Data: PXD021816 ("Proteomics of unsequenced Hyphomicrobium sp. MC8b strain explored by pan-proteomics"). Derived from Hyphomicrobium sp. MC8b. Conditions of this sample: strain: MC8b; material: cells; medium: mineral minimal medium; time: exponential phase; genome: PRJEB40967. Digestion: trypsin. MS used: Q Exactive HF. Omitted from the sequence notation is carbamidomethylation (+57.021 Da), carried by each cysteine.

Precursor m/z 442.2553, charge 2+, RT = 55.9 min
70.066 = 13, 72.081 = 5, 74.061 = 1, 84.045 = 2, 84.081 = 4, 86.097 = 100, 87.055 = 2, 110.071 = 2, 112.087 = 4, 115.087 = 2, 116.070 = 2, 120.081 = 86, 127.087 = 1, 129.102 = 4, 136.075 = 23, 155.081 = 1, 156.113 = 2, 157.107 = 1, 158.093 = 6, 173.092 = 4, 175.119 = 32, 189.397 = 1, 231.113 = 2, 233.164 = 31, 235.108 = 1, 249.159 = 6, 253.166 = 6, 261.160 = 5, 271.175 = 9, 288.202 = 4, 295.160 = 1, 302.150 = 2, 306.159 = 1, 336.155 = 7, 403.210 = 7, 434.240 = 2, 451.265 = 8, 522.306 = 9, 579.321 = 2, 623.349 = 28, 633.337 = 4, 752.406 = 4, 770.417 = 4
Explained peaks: 175.119 is y1, 288.202 is y2, 451.265 is y3, 522.306 is y4, 623.349 is y5, 770.417 is y6, 261.160 is b2, 157.107 is y1-H2O, 158.093 is y1-NH3, 271.175 is y2-NH3, 434.240 is y3-NH3, 752.406 is y6-H2O, 233.164 is a2, 155.081 is TA-H2O internal, 173.092 is TA internal, 235.108 is AY internal, 336.155 is TAY internal, 74.061 is T immonium, 86.097 is L/I immonium, 112.087 is R-NH3 immonium, 120.081 is F immonium, 136.075 is Y immonium
Proposed sequence: LFTAYLR [very strong, 99%]
Modifications: none
Molecular formula: C43H66N10O10
Calculated monoisotopic mass: 882.4963 Da
Precursor error: -0.3 ppm
Matched intensity: 84%
Bonds covered: 6 of 6
Source protein: YcjX-like protein (SAMN04488557_3721, A0A1I7NVD0)
Measured neutral mass: 882.496 Da